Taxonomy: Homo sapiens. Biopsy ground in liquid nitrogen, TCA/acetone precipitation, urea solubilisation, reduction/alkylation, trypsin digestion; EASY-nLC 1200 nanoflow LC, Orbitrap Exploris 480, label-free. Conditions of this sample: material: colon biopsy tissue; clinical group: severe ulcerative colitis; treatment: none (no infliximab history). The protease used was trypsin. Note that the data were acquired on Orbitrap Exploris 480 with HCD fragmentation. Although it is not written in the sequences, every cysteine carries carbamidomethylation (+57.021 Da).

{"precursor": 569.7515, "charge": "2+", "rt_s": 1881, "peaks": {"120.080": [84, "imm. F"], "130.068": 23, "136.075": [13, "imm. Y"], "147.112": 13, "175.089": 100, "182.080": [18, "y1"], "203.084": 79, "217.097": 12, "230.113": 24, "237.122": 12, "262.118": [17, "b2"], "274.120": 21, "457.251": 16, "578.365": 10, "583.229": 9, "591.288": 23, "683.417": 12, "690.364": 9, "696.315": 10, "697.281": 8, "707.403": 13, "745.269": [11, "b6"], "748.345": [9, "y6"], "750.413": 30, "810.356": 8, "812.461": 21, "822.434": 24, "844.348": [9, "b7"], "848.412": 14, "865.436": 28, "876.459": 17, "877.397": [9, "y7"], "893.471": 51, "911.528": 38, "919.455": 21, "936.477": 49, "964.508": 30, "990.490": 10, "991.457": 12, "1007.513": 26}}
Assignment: FNECGHVLY
Confidence: 0.85
Alternative assignments: other, probability 0.15
Molecular formula: C51H71N13O15S
Error: -2.5 ppm
Source protein: Heterogeneous nuclear ribonucleoprotein M (HNRNPM, P52272)
Species: Homo sapiens
Stretches of unproven order: F1-N2, C4-H6